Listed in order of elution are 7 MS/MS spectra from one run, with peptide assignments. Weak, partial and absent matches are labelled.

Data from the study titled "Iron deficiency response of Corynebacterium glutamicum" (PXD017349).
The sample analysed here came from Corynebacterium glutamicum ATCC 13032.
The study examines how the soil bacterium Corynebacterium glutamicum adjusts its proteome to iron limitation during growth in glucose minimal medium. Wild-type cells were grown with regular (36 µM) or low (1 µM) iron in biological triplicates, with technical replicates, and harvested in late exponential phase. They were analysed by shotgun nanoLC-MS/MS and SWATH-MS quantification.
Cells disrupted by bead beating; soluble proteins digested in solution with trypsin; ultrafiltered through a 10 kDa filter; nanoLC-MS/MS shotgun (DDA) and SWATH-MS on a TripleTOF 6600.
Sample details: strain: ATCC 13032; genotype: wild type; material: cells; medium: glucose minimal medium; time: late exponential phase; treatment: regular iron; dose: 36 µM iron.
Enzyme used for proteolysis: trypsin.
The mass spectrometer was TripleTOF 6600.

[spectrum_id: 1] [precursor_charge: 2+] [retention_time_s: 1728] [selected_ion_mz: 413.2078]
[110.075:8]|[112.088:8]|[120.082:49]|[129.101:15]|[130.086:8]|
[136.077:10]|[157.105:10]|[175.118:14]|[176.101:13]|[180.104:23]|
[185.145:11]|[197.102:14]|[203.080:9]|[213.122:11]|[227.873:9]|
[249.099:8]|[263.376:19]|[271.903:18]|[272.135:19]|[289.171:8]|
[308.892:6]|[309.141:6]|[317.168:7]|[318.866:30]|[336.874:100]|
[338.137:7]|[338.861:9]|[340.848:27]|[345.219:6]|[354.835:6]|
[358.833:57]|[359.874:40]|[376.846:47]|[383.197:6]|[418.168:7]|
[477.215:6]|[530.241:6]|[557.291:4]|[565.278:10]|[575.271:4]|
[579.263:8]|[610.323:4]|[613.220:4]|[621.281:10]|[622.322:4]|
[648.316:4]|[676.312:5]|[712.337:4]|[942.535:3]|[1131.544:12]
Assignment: no peptide assigned

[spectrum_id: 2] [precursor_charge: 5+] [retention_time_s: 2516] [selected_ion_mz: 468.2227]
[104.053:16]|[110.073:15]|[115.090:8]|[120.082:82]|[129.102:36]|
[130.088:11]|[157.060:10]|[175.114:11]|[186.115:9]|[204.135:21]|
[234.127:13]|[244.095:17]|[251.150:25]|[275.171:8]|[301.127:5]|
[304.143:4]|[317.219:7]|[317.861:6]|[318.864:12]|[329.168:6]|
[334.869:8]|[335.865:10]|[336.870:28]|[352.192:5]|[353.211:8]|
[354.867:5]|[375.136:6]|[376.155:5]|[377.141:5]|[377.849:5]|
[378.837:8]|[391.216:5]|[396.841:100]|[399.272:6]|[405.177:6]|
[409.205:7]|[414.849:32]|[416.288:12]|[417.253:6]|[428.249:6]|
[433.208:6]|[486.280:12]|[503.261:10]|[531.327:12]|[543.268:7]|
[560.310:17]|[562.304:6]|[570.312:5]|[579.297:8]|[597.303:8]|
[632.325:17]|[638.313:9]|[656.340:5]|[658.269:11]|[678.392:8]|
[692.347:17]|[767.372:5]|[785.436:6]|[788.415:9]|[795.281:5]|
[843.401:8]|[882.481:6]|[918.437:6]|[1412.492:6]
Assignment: SDNASVHREGGEESGFFDKLR (weak)
Peak annotations: {"531.327": "y(4)", "678.392": "y(5)", "882.481": "y(7)", "399.272": "y(3)-NH3", "110.073": "Imm-H", "120.082": "Imm-F"}

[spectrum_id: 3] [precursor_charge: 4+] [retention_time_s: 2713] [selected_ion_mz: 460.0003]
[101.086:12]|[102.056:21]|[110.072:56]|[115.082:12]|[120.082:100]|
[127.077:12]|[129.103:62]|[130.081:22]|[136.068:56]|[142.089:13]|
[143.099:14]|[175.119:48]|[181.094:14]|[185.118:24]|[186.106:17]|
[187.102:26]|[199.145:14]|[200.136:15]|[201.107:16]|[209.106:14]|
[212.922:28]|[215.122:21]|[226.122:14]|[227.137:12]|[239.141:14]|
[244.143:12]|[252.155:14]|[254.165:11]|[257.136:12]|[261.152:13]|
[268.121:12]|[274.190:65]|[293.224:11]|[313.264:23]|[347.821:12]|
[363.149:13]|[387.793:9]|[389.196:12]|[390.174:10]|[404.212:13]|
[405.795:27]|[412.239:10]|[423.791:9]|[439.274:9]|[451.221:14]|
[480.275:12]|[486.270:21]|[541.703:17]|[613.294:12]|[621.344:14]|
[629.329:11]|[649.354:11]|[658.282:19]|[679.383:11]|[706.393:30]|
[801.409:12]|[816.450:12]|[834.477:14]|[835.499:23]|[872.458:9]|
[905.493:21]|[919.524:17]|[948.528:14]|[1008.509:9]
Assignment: ILREHGQAAVEFPDVR (very weak)
Peak annotations: {"175.119": "y(1)", "274.190": "y(2)", "486.270": "y(4)", "706.393": "b(6)", "905.493": "b(8)", "186.106": "y(3)-H2O^2+", "816.450": "b(7)-H2O", "102.056": "Imm-E", "110.072": "Imm-H", "120.082": "Imm-F"}

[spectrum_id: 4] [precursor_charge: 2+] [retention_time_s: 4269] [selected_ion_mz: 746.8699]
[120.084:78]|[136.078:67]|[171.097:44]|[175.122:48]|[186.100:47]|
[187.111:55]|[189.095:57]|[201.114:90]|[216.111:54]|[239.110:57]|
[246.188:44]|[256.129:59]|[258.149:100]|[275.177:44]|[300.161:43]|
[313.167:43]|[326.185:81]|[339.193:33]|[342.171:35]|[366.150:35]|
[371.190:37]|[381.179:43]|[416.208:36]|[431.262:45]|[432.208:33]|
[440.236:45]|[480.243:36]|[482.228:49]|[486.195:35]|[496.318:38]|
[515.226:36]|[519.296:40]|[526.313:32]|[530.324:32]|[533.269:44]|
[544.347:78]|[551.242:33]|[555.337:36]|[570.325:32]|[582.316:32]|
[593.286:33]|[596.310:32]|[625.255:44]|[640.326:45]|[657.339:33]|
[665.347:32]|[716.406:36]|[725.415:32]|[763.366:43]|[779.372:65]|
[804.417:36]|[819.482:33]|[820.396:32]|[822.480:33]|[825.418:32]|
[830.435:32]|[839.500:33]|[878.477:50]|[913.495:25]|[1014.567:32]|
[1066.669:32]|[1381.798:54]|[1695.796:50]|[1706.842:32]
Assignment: not identified

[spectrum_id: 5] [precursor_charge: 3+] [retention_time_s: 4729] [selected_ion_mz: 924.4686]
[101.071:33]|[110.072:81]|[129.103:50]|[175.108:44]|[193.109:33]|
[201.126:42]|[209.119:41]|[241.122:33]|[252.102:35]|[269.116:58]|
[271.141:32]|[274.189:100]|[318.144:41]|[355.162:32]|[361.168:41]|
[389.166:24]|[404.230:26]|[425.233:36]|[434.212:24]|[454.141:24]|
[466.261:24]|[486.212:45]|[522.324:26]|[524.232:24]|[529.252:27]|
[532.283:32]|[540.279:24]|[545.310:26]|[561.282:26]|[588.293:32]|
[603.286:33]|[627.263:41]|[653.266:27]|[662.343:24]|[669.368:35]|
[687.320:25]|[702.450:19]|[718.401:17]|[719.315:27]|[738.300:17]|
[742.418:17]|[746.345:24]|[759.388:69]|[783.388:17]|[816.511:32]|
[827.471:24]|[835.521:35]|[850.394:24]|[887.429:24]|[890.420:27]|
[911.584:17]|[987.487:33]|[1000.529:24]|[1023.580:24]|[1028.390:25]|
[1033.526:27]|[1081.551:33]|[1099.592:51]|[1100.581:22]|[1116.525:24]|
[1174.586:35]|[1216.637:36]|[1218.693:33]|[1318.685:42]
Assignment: KSIDAGDLGIEPFDAELIQPSSVDVR (weak)
Peak annotations: {"274.189": "y(2)", "662.343": "y(6)", "759.388": "y(7)", "1000.529": "y(9)", "1100.581": "y(20)^2+", "687.320": "b(7)", "783.388": "b(8)-NH3", "1081.551": "b(11)-H2O", "101.071": "Imm-Q"}

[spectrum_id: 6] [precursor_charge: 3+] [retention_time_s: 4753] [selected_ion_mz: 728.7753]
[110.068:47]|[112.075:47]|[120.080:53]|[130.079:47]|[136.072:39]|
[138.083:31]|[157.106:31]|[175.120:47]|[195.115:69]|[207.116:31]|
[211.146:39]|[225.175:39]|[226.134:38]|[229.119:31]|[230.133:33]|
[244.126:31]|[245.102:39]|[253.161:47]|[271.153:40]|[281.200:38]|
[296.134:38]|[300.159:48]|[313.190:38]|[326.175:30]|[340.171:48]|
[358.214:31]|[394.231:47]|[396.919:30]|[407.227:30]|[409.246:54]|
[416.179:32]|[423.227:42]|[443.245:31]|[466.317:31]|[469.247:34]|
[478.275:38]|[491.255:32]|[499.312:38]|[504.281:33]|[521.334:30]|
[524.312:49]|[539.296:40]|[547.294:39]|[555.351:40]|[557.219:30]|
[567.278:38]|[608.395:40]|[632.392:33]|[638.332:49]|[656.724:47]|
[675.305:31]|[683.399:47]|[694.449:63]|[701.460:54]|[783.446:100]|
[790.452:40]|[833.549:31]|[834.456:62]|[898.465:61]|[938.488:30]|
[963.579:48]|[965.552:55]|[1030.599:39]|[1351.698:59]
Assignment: RLVADLDIPVEIRPVPIIR (very weak)
Peak annotations: {"175.120": "y(1)", "694.449": "y(6)", "701.460": "y(12)^2+", "783.446": "b(7)", "833.549": "y(7)-NH3", "253.161": "b(2)-NH3"}

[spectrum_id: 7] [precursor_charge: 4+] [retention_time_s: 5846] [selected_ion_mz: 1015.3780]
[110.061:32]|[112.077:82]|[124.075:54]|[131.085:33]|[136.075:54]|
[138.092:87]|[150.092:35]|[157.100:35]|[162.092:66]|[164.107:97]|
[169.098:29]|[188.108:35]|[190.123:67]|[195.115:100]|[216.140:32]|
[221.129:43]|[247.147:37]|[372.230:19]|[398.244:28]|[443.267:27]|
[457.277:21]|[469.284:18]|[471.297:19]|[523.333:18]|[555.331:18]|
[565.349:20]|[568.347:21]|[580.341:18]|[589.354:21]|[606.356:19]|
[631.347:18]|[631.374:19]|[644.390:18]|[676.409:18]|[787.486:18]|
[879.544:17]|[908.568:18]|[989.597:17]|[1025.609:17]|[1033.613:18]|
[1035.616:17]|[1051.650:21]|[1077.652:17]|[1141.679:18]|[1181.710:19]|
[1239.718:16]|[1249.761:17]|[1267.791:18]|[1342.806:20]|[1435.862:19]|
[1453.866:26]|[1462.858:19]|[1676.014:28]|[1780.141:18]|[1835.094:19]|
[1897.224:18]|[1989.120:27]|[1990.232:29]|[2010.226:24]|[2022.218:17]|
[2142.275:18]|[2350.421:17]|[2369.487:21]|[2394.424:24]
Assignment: unidentified